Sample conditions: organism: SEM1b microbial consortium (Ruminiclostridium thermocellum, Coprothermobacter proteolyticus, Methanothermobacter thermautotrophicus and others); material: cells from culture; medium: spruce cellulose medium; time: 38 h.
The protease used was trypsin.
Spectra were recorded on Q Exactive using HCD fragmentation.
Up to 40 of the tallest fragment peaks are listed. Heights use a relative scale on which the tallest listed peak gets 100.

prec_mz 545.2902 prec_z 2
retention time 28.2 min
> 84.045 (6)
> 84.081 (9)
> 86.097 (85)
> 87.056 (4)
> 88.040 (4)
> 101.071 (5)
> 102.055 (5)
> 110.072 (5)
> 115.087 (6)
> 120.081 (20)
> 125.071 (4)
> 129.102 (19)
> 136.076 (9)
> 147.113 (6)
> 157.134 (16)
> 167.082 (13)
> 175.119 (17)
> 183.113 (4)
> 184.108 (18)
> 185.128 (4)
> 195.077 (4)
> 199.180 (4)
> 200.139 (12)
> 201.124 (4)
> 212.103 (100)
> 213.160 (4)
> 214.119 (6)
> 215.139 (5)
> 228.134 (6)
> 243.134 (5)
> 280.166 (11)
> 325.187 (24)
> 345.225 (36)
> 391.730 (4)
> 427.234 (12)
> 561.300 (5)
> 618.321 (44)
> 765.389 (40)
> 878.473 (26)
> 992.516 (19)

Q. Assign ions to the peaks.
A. y1 +R 175.12; y3 +GI 345.23; y5 +TD 561.30; y6 +G 618.32; y7 +F 765.39; y8 +L 878.47; y9 +N 992.52; b2 +PN 212.10; b3 +L 325.19; b2-NH3 195.08; a2 184.11; NL-CO internal 200.14; NL internal 228.13; immonium L/I 86.10; immonium N 87.06; immonium D 88.04; immonium F 120.08

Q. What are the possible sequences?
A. PNLFGTDGIR
Confidence in the match: 0.99

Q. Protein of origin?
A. Phosphoglucosamine mutase (glmM, B5Y9E8, Coprothermobacter proteolyticus), residues 2 to 11.